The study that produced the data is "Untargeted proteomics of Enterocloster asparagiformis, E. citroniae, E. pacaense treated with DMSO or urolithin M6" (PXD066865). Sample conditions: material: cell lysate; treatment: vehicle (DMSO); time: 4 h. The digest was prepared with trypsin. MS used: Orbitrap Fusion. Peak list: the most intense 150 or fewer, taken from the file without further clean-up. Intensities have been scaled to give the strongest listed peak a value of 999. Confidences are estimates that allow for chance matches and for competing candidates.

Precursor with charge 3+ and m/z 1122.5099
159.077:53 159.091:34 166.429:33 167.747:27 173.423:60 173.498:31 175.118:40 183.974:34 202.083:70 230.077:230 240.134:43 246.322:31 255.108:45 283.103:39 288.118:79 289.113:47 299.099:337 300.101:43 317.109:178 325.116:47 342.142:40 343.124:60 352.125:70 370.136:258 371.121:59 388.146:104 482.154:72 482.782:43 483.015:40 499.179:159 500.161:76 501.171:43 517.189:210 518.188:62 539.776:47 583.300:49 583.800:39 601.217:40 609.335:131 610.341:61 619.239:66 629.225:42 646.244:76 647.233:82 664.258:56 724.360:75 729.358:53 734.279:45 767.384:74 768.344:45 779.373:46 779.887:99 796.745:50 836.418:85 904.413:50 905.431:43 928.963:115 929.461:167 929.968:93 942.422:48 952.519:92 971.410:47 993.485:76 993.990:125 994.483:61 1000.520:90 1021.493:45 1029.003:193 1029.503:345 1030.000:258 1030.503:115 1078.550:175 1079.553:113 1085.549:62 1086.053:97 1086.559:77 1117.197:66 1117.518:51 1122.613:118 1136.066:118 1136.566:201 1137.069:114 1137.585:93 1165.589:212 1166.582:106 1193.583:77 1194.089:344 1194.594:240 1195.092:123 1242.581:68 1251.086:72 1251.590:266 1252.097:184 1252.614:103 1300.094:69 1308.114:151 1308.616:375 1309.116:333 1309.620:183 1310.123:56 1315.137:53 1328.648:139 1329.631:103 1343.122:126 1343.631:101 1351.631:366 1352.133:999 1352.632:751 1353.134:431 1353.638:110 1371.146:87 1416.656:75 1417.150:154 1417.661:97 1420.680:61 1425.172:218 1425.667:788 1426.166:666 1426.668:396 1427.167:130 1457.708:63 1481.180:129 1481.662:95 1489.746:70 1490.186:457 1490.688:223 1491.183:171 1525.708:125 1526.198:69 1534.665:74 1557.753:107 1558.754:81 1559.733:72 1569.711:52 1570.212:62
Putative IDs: {"DNSAEFSNDDTIAEWLTQYSPEKDATYVR": "99%"}
Elemental formula: C146H213N37O55
Calculated monoisotopic mass: 3364.5008 Da
Precursor mass error: +2.1 ppm
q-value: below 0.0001
Neutral mass: 3364.508 Da
Stretches of unproven order: D1-N2, W15-L16, T17-Q18, P21-K23, A25-V28
Fragment matches: 175.118 y(1), 609.335 y(5), 724.360 y(6), 1078.550 y(9), 539.776 y(9)^2+, 1165.589 y(10), 583.300 y(10)^2+, 1328.648 y(11), 1557.753 y(13), 779.373 y(13)^2+, 928.963 y(15)^2+, 993.485 y(16)^2+, 1029.003 y(17)^2+, 1085.549 y(18)^2+, 1136.066 y(19)^2+, 1193.583 y(20)^2+, 1251.086 y(21)^2+, 1308.114 y(22)^2+, 1351.631 y(23)^2+, 1425.172 y(24)^2+, 230.077 b(2), 317.109 b(3), 388.146 b(4), 517.189 b(5), 664.258 b(6), 1242.581 y(21)-NH3^2+, 1343.122 y(23)-NH3^2+, 1416.656 y(24)-NH3^2+, 1481.180 y(25)-NH3^2+, 1559.733 y(27)-H2O^2+, 299.099 b(3)-H2O, 370.136 b(4)-H2O, 371.121 b(4)-NH3, 499.179 b(5)-H2O, 500.161 b(5)-NH3, 646.244 b(6)-H2O, 647.233 b(6)-NH3, 202.083 a(2), 289.113 a(3), 159.077 internal SA, 288.118 internal SAE, 159.091 imm(W), 300.101 b(3)-H2O isotope, 518.188 b(5) isotope, 583.800 y(10)^2+ isotope, 610.341 y(5) isotope, 929.461 y(15)^2+ isotope, 929.968 y(15)^2+ 2nd isotope, 993.990 y(16)^2+ isotope, 1029.503 y(17)^2+ isotope, 1030.000 y(17)^2+ 2nd isotope, 1030.503 y(17)^2+ 3rd isotope, 1079.553 y(9) isotope, 1086.053 y(18)^2+ isotope, 1086.559 y(18)^2+ 2nd isotope, 1136.566 y(19)^2+ isotope, 1137.069 y(19)^2+ 2nd isotope, 1308.616 y(22)^2+ isotope, 1309.116 y(22)^2+ 2nd isotope, 1309.620 y(22)^2+ 3rd isotope, 1343.631 y(23)-NH3^2+ isotope, 1352.133 y(23)^2+ isotope, 1352.632 y(23)^2+ 2nd isotope, 1353.134 y(23)^2+ 3rd isotope, 1417.150 y(24)-NH3^2+ isotope, 1417.661 y(24)-NH3^2+ 2nd isotope, 1558.754 y(13) isotope